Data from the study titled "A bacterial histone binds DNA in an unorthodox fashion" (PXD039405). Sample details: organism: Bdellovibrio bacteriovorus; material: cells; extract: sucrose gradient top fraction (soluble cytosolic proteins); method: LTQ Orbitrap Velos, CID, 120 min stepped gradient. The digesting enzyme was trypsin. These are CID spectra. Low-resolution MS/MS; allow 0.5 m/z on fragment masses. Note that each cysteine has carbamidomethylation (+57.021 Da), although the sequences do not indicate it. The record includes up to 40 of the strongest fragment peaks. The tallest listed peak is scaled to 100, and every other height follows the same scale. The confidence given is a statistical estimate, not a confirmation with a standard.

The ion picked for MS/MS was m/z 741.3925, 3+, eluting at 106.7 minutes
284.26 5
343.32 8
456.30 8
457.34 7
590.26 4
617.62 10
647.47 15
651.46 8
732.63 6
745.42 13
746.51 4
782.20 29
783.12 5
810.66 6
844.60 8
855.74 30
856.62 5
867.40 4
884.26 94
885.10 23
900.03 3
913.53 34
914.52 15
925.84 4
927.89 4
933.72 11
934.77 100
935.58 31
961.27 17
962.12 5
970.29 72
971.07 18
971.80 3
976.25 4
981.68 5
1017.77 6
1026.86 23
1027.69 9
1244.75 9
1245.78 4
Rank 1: GLLATGFVSEHEHVISEQLR - 99%
Precursor error: +2.9 ppm; Share of listed intensity explained: 65%; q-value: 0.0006; Neutral mass: 2221.156 Da; Residues the ladder does not order: G1-L2, S9-E12, I15-R20
Fragment assignments:
284.26: b3
456.30: b5
647.47: y17(3+)
732.63: y12(2+)
745.42: y6
746.51: y6 13C
782.20: y13(2+)
844.60: y7
855.74: y14(2+)
884.26: y15(2+)
934.77: y16(2+)
961.27: y17-H2O(2+)
970.29: y17(2+)
981.68: y8
1017.77: y18-H2O(2+)
1026.86: y18(2+)